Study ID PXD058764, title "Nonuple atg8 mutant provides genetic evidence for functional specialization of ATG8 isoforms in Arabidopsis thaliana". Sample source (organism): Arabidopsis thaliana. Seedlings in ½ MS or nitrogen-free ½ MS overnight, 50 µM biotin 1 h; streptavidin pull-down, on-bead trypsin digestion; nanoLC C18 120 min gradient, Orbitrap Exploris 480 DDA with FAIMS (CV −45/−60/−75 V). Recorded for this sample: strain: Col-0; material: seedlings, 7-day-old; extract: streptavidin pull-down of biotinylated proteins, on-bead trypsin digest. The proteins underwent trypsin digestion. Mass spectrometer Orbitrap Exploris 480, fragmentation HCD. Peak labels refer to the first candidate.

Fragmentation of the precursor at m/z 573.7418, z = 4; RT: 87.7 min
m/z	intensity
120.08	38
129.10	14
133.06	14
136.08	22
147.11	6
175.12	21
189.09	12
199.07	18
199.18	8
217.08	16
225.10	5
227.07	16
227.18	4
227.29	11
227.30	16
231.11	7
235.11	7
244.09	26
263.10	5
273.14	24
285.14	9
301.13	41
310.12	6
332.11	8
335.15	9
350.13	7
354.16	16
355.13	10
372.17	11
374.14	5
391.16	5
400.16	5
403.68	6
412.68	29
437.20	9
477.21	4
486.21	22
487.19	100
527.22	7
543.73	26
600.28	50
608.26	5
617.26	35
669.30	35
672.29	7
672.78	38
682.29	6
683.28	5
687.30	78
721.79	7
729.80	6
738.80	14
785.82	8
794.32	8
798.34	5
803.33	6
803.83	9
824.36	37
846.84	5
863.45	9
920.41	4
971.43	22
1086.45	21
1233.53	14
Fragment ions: 175.12 (y1 +R), 437.20 (y3 +C[Methylthio]L), 824.36 (y6 +HSY), 412.68 (y6++), 971.43 (y7 +F), 486.21 (y7++), 1086.45 (y8 +D), 543.73 (y8++), 1233.53 (y9 +F), 617.26 (y9++), 738.80 (y11++ +DQ), 301.13 (b2 +HY), 372.17 (b3 +A), 487.19 (b4 +D), 600.28 (b5 +I), 803.33 (b13++), 403.68 (y6-H2O++), 477.21 (y7-H2O++), 608.26 (y9-H2O++), 672.29 (y10-H2O++), 672.78 (y10-NH3++), 729.80 (y11-H2O++), 354.16 (b3-H2O), 669.30 (b6-H2O), 335.15 (b6-H2O++), 798.34 (b7-H2O), 794.32 (b13-H2O++), 273.14 (a2), 189.09 (int. SE-CO), 199.07 (int. SE-H2O), 217.08 (int. SE), 225.10 (int. HS), 235.11 (int. YA), 244.09 (int. DQ), 263.10 (int. FD), 285.14 (int. FH), 332.11 (int. SED), 350.13 (int. YAD), 391.16 (int. DQF), 400.16 (int. DFH), 120.08 (imm F), 136.08 (imm Y), 803.83 (b13++ iso1)
Peptide call: HYADISEDQFDFHSYC[Methylthio]LR
How sure: 99%
Mods: methylthio (MMTS) blocking on C16
Chemical formula: C101H138N26O32S2
Calculated mass: 2290.9412 Da
Mass error: -1.3 ppm
Explained intensity: 77%
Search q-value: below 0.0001
Precursor neutral mass: 2290.938 Da
Stretches of unproven order: H1-Y2, S6-E7, D8-Q9, S14-Y15, C16-L17